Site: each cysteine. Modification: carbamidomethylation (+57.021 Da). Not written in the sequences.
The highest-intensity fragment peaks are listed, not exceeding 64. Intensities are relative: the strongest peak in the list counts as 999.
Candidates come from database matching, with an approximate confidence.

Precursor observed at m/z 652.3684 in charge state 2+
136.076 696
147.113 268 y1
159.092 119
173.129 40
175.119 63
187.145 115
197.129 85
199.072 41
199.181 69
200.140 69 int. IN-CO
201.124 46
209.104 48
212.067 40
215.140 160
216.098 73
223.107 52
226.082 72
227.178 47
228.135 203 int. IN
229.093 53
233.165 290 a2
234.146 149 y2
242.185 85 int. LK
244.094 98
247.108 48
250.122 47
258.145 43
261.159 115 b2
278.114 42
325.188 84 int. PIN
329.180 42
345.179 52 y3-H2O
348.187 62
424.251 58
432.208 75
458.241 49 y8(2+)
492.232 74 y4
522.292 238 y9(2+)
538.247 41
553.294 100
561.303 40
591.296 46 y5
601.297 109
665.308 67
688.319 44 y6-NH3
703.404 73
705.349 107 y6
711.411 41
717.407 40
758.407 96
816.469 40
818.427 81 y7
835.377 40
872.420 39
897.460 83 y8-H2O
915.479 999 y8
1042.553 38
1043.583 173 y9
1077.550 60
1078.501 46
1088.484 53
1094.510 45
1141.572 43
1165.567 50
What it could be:
  FLKPINVEESK	0.99
Calculated monoisotopic mass: 1302.7184 Da | Bond coverage: 8 of 10 | Observed mass: 1302.722 Da | Residues the ladder does not order: F1-L2

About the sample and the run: Sample conditions: organism: Plasmodium falciparum; strain: NF54; extract: streptavidin pull-down of biotinylated proteins; method: nanoLC-MS/MS Orbitrap Exploris 480 DDA positive mode. Digestion enzyme: trypsin. Precursor fragmentation: HCD.